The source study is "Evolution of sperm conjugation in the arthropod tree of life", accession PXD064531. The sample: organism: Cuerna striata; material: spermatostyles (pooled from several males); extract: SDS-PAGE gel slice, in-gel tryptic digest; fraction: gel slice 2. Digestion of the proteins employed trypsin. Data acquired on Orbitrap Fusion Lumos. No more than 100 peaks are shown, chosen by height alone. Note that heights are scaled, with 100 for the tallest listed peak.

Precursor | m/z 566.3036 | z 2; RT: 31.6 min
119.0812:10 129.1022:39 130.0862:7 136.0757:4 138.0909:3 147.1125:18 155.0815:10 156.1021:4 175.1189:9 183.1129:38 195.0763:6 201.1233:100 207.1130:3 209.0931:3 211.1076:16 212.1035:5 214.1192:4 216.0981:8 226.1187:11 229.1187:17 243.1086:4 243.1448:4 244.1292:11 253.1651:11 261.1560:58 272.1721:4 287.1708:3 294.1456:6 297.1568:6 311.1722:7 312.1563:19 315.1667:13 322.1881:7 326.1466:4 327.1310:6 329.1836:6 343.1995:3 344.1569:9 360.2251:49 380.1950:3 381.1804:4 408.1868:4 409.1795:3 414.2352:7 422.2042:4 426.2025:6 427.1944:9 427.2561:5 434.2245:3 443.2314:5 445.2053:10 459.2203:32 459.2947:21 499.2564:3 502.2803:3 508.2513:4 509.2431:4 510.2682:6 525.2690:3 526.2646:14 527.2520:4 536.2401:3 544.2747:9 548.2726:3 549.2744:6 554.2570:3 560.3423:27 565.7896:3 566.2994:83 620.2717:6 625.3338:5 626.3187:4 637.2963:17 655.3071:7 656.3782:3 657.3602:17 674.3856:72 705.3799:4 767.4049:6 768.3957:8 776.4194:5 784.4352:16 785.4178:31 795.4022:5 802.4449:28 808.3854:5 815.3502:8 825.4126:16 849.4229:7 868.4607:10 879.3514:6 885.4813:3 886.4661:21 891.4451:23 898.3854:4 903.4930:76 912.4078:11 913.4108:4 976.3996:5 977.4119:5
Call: EVTQNTVVNK
Posterior probability: 0.99
Calculated monoisotopic mass: 1130.5932 Da; Explained intensity: 58%; Bond coverage: 8 of 9; Source protein: IQ motif and ubiquitin-like domain-containing protein (g.24418, A0A1B6EU80); Position in protein: 24-33
Ion assignments:
129.10 y1-H2O
130.09 y1-NH3
147.11 y1
201.12 a2
211.11 b2-H2O
214.12 int VN
216.10 int NT
229.12 b2
243.11 int QN
243.14 y2-H2O
244.13 y2-NH3
261.16 y2
297.16 int NTV-H2O
312.16 b3-H2O
315.17 int NTV
326.15 int TQN-H2O
329.18 y6-NH3(2+)
343.20 y3-NH3
344.16 int TQN
360.23 y3
414.24 int NTVV
445.21 int TQNT
459.29 y4
554.26 b5-H2O
560.34 y5
655.31 b6-H2O
656.38 y6-H2O
657.36 y6-NH3
674.39 y6
784.44 y7-H2O
785.42 y7-NH3
802.44 y7
885.48 y8-H2O
886.47 y8-NH3
903.49 y8